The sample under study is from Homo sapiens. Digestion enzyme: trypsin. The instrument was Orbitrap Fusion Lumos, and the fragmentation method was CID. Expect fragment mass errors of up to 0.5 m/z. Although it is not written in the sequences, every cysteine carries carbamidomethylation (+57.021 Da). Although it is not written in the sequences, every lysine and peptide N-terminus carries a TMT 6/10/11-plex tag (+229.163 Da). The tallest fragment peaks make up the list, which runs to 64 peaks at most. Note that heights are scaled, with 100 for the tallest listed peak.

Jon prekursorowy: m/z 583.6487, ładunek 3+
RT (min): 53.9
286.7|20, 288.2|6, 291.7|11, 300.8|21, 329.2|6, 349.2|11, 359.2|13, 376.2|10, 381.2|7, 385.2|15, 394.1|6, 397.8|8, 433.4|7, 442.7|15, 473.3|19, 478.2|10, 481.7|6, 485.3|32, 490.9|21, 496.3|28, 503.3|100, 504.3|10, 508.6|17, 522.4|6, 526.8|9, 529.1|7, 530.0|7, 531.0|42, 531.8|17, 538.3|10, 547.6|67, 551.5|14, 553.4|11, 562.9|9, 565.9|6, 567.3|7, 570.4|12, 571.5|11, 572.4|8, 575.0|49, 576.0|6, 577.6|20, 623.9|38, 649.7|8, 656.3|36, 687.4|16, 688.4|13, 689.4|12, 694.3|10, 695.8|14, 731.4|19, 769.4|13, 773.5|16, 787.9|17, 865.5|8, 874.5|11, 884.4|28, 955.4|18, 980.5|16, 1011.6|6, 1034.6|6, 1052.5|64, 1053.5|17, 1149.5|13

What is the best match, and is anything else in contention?
VSSPPPADLCHALR
Reliability: almost certain, 99%
Next best: none close

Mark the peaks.
- 288.2: y2
- 329.2: b1
- 359.2: y3
- 385.2: y6^2+
- 433.4: b7^2+
- 442.7: y7^2+
- 478.2: y8^2+ or y4-H2O
- 481.7: b8-H2O^2+
- 485.3: b3-H2O
- 490.9: b8^2+
- 496.3: y4
- 503.3: b3
- 504.3: b3 13C
- 526.8: y9^2+
- 538.3: b9-H2O^2+
- 547.6: b9^2+
- 575.0: y10^2+
- 577.6: precursor-H2O^3+
- 623.9: y11^2+
- 656.3: y5
- 695.8: b11^2+
- 731.4: b12^2+
- 769.4: y6
- 787.9: b13^2+
- 865.5: b7
- 884.4: y7
- 955.4: y8
- 980.5: b8
- 1052.5: y9
- 1053.5: y9 13C
- 1149.5: y10